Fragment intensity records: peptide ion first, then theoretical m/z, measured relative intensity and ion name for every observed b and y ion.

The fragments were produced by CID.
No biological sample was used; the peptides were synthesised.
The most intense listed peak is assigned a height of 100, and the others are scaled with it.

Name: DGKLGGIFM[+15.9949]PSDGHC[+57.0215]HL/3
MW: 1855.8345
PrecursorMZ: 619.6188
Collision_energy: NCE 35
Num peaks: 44
207.621 1 b4²⁺
215.099 3 y3²⁺
236.132 1 b5²⁺
269.161 4 y2
301.151 12 b3
312.140 7 y5²⁺
321.184 1 b7²⁺
369.653 3 y6²⁺
394.719 8 b8²⁺
413.169 4 y7²⁺
414.235 30 b4
429.191 9 y3
461.695 30 y8²⁺
468.236 17 b9²⁺
471.256 10 b5
528.278 12 b6
535.213 22 y9²⁺
560.279 13 b11²⁺
566.250 19 y4
608.747 21 y10²⁺
623.272 10 y5
641.362 22 b7
646.303 4 b13²⁺
665.289 11 y11²⁺
693.800 10 y12²⁺
714.832 5 b14²⁺
722.311 83 y13²⁺
738.299 22 y6
778.853 79 y14²⁺
788.430 36 b8
825.331 9 y7
871.411 8 y16²⁺
922.384 100 y8
935.466 19 b9
1032.518 1 b10
1069.419 4 y9
1119.550 1 b11
1216.487 1 y10
1234.577 1 b12
1291.599 1 b13
1329.571 1 y11
1386.593 1 y12
1428.658 1 b14
1443.614 1 y13

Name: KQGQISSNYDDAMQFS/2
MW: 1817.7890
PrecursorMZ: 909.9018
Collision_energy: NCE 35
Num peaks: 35
253.118 1 y2
257.161 1 b2
314.182 1 b3
381.177 8 y3
422.220 1 b8²⁺
442.241 5 b4
512.217 6 y4
555.325 21 b5
561.265 3 b10²⁺
583.254 2 y5
618.778 2 b11²⁺
642.357 9 b6
654.297 7 b12²⁺
698.281 3 y6
719.817 13 b13²⁺
729.389 9 b7
783.846 51 b14²⁺
813.308 12 y7
843.432 24 b8
857.380 100 b15²⁺
976.372 7 y8
1006.495 20 b9
1090.415 4 y9
1121.522 13 b10
1177.447 6 y10
1236.549 14 b11
1264.479 15 y11
1307.586 26 b12
1377.563 5 y12
1438.627 45 b13
1505.621 1 y13
1562.643 4 y14
1566.685 9 b14
1690.701 1 y15
1713.754 1 b15

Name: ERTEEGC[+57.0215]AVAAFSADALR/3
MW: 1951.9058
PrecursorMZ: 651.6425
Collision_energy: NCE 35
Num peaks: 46
237.637 1 y4²⁺
273.156 1 y5²⁺
286.151 2 b2
288.203 10 y2
316.672 1 y6²⁺
323.146 1 b5²⁺
359.240 10 y3
387.199 1 b3
390.206 6 y7²⁺
425.725 4 y8²⁺
431.672 1 b7²⁺
461.243 8 y9²⁺
467.190 12 b8²⁺
474.267 41 y4
510.777 6 y10²⁺
516.241 3 b4
516.724 43 b9²⁺
545.304 54 y5
546.296 13 y11²⁺
552.243 56 b10²⁺
587.761 100 b11²⁺
626.311 1 y12²⁺
632.336 64 y6
645.284 7 b5
661.296 11 b12²⁺
702.305 3 b6
704.812 72 b13²⁺
719.343 2 y14²⁺
740.330 25 b14²⁺
779.405 70 y7
783.865 1 y15²⁺
797.844 19 b15²⁺
833.362 27 b16²⁺
834.388 5 y16²⁺
850.442 43 y8
862.336 4 b7
889.904 50 b17²⁺
912.439 1 y17²⁺
921.479 36 y9
933.373 10 b8
1020.547 5 y10
1032.442 10 b9
1091.584 2 y11
1103.479 4 b10
1174.516 5 b11
1321.584 1 b12

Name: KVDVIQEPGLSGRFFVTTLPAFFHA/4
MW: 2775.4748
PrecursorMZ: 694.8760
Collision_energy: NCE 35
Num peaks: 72
227.114 16 y2
228.171 2 b2
261.129 1 y4²⁺
278.179 1 b5²⁺
342.208 1 b6²⁺
343.198 1 b3
345.174 34 y6²⁺
374.182 13 y3
401.716 4 y7²⁺
406.729 2 b7²⁺
442.266 3 b4
452.240 1 y8²⁺
455.256 1 b8²⁺
460.593 1 b13³⁺
483.766 1 b9²⁺
502.764 5 y9²⁺
509.616 1 b14³⁺
518.614 1 y13³⁺
521.251 19 y4
537.621 1 y14³⁺
555.350 5 b5
566.631 1 y15³⁺
583.824 5 b11²⁺
592.288 64 y5
612.335 1 b12²⁺
623.333 1 y17³⁺
625.832 17 y11²⁺
655.684 6 y18³⁺
659.026 2 b18³⁺
683.409 2 b6
689.341 5 y6
690.386 1 b13²⁺
699.366 1 y12²⁺
729.072 3 b20³⁺
741.385 2 y20³⁺
752.751 4 b21³⁺
763.920 4 b14²⁺
777.417 1 y13²⁺
801.774 2 b22³⁺
802.425 16 y7
805.928 3 y14²⁺
812.451 13 b7
837.454 46 b15²⁺
849.444 12 y15²⁺
850.797 6 b23³⁺
883.467 2 y24³⁺
886.988 60 b16²⁺
896.483 7 b24³⁺
903.472 7 y8
905.986 2 y16²⁺
909.504 1 b8
934.496 2 y17²⁺
937.512 19 b17²⁺
966.525 8 b9
983.023 8 y18²⁺
988.036 100 b18²⁺
1004.520 4 y9
1044.578 75 b19²⁺
1047.544 1 y19²⁺
1079.609 1 b10
1093.104 1 b20²⁺
1103.588 1 y10
1111.573 1 y20²⁺
1128.623 1 b21²⁺
1166.642 1 b11
1168.115 1 y21²⁺
1202.157 1 b22²⁺
1217.650 1 y22²⁺
1223.663 1 b12
1275.691 1 b23²⁺
1344.221 1 b24²⁺
1673.901 1 b15

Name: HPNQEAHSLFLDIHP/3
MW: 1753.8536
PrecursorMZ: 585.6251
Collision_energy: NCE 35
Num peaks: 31
235.119 9 b2
239.114 1 b4²⁺
241.124 1 y4²⁺
253.130 2 y2
339.154 1 b6²⁺
349.162 1 b3
366.214 29 y3
371.200 1 y6²⁺
407.683 6 b7²⁺
451.199 11 b8²⁺
471.258 5 y8²⁺
481.241 3 y4
507.741 21 b9²⁺
575.306 14 y10²⁺
594.325 3 y5
606.263 7 b5
637.817 6 b11²⁺
639.828 1 y11²⁺
677.300 7 b6
695.331 100 b12²⁺
741.393 11 y6
751.873 35 b13²⁺
760.878 18 y13²⁺
809.405 30 y14²⁺
814.359 2 b7
820.402 29 b14²⁺
854.477 4 y7
901.391 1 b8
941.509 7 y8
1014.475 1 b9
1149.605 1 y10

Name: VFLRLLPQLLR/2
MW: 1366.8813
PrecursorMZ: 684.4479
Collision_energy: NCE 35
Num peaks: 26
247.144 8 b2
288.203 8 y2
315.210 3 b5²⁺
360.228 3 b3
370.245 1 y6²⁺
401.287 6 y3
420.279 1 b7²⁺
484.308 10 b8²⁺
504.837 4 y8²⁺
516.329 24 b4
529.346 4 y4
561.380 13 y9²⁺
597.392 3 b10²⁺
626.398 100 y5
629.413 12 b5
634.914 6 y10²⁺
739.482 39 y6
742.497 56 b6
839.550 2 b7
852.567 67 y7
967.609 24 b8
1008.668 1 y8
1080.693 27 b9
1121.752 1 y9
1193.777 51 b10
1268.820 1 y10

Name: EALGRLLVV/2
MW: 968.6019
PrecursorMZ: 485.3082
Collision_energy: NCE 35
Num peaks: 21
201.087 5 b2
217.155 44 y2
264.150 1 b5²⁺
314.171 3 b3
320.692 1 b6²⁺
328.726 1 y6²⁺
330.239 4 y3
371.193 1 b4
377.235 4 b7²⁺
385.268 8 y7²⁺
420.787 1 y8²⁺
426.769 100 b8²⁺
443.323 3 y4
527.294 2 b5
599.424 1 y5
640.378 2 b6
656.445 14 y6
753.462 33 b7
769.529 9 y7
840.567 1 y8
852.530 16 b8

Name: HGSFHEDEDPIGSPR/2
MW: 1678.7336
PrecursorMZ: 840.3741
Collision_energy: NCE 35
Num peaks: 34
272.172 1 y2
282.120 1 b3
359.204 1 y3
405.662 1 b7²⁺
416.225 2 y4
429.188 3 b4
470.183 1 b8²⁺
493.233 1 y9²⁺
529.309 1 y5
566.247 4 b5
576.223 1 b10²⁺
626.284 100 y11²⁺
626.362 100 y6
695.290 6 b6
704.792 1 b13²⁺
741.389 6 y7
743.334 7 y13²⁺
753.318 1 b14²⁺
771.845 17 y14²⁺
810.317 14 b7
870.432 10 y8
939.359 5 b8
985.458 10 y9
1054.386 66 b9
1114.501 9 y10
1151.439 1 b10
1251.560 10 y11
1264.523 3 b11
1321.544 1 b12
1398.628 3 y12
1408.576 2 b13
1485.661 4 y13
1505.629 1 b14
1542.682 1 y14